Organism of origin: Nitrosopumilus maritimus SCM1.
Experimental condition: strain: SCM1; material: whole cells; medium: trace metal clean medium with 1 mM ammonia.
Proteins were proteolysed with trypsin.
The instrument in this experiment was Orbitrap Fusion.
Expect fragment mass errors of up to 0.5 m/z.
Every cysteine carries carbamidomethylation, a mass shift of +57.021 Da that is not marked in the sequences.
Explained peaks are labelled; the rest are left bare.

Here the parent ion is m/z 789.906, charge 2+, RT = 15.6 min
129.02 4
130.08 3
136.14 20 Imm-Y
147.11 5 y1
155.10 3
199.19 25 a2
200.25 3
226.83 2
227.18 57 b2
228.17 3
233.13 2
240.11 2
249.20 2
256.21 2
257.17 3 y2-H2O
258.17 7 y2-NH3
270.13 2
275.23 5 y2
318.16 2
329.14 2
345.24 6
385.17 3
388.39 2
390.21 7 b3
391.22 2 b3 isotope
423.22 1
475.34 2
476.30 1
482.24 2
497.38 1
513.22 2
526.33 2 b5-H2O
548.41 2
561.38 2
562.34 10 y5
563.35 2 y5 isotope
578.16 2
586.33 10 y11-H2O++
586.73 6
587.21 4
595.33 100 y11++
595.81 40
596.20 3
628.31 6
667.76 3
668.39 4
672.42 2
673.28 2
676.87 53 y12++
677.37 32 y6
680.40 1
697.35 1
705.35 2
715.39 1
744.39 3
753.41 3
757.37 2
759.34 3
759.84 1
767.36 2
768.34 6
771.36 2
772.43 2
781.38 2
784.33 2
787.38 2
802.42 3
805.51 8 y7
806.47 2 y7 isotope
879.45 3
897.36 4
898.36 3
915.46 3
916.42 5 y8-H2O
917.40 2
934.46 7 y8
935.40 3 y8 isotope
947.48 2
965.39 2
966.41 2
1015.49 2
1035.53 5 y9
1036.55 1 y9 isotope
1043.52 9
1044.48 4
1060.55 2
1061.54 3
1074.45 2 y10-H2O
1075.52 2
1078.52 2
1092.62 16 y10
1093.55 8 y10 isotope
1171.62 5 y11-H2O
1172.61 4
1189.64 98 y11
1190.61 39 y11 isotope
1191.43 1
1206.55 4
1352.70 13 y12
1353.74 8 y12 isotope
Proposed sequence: ILYPGTEQDSSIQK (0.99)
Molecular formula: C69H111N17O25 | Calculated monoisotopic mass: 1577.7937 Da | Explained intensity: 72% | Bond coverage: 10 of 13 | Protein match: histidine kinase (Nmar_1207, A9A5U8) | Protein positions: 196-209 | Neutral mass: 1577.797 Da | Order not shown by the fragments: S10-I12